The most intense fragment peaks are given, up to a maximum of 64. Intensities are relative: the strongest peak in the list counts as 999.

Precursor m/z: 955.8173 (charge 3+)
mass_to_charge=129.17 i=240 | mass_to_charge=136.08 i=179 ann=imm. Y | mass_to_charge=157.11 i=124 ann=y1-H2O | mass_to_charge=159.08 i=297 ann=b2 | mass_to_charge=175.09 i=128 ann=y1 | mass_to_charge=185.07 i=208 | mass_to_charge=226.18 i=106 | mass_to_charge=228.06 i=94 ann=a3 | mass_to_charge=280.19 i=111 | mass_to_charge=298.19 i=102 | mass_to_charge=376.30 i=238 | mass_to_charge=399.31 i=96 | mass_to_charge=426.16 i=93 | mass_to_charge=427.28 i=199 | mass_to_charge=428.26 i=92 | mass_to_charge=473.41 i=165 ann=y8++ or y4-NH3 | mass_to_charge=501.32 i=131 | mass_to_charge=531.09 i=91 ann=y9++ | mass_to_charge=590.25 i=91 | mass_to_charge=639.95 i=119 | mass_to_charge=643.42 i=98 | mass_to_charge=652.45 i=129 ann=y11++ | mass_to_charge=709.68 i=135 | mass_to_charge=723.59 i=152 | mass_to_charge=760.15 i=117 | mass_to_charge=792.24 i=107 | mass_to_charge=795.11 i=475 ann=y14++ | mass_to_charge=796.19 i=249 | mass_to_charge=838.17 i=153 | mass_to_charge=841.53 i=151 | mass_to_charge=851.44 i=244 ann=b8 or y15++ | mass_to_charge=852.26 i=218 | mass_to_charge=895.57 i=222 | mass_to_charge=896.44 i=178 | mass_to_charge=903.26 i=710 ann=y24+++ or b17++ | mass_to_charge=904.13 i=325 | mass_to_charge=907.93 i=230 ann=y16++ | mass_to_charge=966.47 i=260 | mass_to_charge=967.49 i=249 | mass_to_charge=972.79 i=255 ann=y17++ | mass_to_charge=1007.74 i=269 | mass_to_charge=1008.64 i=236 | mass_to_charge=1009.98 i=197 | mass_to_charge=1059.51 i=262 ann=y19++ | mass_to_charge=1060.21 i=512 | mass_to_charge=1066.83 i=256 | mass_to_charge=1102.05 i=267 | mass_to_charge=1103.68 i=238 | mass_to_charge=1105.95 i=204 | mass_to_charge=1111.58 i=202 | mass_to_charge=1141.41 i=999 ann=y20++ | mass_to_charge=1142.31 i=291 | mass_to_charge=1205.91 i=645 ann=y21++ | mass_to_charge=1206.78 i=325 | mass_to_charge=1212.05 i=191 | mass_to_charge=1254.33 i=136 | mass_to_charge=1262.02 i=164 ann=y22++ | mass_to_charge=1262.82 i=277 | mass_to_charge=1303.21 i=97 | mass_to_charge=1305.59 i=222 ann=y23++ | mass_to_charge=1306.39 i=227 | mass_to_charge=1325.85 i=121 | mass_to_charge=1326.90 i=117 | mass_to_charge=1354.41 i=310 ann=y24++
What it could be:
1) SAPSLEYCAELLGLDQDDLRVSLTTR | 0.99
Calculated monoisotopic mass: 2864.4226 Da
Intensity explained: 40%
Cleavages seen: 12 of 25
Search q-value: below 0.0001
Taxon: Mus musculus
Order taken from the database: S1-A2, C8-A9, G13-D15, Q16-D17, D18-T25

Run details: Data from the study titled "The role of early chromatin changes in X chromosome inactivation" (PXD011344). Biological source: Mus musculus. The sample: strain: TX1072 female embryonic stem cell line or derived clone; material: embryonic stem cell nuclear extract; extract: anti-FLAG immunoprecipitation, on-bead digest. Digestion protease: trypsin. MS/MS on Orbitrap Fusion, fragmentation by HCD. Fragments were measured at unit resolution, so match them within 0.5 m/z.